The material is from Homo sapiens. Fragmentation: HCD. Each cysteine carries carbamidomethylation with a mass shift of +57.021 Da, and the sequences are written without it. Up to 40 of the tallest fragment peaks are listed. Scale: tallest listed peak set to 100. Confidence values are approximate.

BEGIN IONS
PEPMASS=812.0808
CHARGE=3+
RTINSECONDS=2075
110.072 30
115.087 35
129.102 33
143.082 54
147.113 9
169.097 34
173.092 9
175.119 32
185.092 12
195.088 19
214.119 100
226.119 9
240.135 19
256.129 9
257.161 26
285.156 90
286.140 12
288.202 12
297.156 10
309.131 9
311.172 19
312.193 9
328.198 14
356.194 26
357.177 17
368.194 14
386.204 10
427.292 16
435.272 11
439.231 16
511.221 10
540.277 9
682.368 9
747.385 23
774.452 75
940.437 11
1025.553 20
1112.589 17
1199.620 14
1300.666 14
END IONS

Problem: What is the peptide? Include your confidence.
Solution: AAAAATTTATTTTTSSGGHPLEFLR [high, 99%]

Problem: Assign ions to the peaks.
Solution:
110.072 → H immonium
115.087 → a2
143.082 → b2
173.092 → int. AT
175.119 → y1
195.088 → int. GH
214.119 → b3
257.161 → a4
285.156 → b4
288.202 → y2
328.198 → a5
356.194 → b5
435.272 → y3
439.231 → b6-H2O
540.277 → b7-H2O
774.452 → y6
1025.553 → y9
1112.589 → y10
1199.620 → y11
1300.666 → y12

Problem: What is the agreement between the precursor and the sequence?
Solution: Calculation gives m/z 812.0785, hence an error of +2.9 ppm.

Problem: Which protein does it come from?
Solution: UV excision repair protein RAD23 homolog B (RAD23B, P54727), residues 256 to 280.